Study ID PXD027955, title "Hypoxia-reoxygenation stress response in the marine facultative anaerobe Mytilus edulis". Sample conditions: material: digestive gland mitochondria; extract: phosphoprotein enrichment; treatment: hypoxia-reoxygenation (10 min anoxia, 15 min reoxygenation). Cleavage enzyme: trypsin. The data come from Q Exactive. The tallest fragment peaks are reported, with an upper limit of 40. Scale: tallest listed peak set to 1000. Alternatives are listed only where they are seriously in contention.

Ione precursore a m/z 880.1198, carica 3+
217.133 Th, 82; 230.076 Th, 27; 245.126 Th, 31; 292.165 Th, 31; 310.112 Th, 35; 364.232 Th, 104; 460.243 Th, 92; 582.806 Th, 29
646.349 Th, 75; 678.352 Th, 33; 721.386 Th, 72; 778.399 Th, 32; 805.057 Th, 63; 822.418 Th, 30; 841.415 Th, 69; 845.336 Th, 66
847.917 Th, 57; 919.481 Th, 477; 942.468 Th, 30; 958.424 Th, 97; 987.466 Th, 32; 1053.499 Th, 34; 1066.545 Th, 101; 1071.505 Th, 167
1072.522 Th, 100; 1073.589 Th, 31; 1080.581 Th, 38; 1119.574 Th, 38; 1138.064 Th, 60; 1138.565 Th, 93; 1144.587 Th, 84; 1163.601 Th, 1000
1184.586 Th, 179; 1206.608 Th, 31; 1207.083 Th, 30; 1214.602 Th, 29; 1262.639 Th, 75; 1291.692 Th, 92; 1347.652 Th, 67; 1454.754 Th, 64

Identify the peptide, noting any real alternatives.
ILHGEQYTELYKPFPTSGTLTSR (99%)

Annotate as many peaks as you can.
245.126	y2-NH3+
292.165	int YK
364.232	b3+
460.243	y9++
646.349	y12++
678.352	b6+
721.386	y7+
822.418	y8+
841.415	b7+
919.481	y9+
942.468	b8+
1053.499	b9-H2O+
1066.545	y10+
1071.505	b9+
1138.064	y20++
1138.565	b20++
1163.601	y11+
1184.586	b10+
1291.692	y12+
1347.652	b11+
1454.754	y13+